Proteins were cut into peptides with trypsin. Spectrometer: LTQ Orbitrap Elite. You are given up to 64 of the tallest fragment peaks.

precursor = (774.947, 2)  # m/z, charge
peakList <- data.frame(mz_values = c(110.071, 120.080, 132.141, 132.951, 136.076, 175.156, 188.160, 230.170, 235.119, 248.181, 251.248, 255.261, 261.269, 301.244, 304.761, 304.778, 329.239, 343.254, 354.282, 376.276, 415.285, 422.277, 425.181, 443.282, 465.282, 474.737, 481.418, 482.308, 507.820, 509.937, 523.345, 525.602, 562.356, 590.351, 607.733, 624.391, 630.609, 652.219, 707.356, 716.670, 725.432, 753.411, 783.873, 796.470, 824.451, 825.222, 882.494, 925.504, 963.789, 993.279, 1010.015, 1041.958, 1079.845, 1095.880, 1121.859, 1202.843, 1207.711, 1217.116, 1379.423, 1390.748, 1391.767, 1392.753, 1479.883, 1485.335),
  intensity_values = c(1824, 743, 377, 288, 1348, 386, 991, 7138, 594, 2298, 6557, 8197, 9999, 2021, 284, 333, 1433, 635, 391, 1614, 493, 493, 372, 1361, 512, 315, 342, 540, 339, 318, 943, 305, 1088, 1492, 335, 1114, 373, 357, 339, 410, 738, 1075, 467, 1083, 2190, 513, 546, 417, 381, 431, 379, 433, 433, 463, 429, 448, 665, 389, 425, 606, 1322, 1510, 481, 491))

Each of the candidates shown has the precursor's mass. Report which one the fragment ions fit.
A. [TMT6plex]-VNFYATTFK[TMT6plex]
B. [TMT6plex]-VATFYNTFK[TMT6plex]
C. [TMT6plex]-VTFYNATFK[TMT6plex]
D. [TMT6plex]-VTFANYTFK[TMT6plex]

Option A.

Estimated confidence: near certain, 99%
Interpreted peaks: 376.276 (y1), 523.345 (y2), 624.391 (y3), 796.470 (y5), 329.239 (b1), 443.282 (b2), 590.351 (b3), 753.411 (b4), 824.451 (b5), 925.504 (b6), 301.244 (a1), 415.285 (a2), 562.356 (a3), 425.181 (internal NFY), 120.080 (imm. F), 136.076 (imm. Y), 230.170 (intact tag)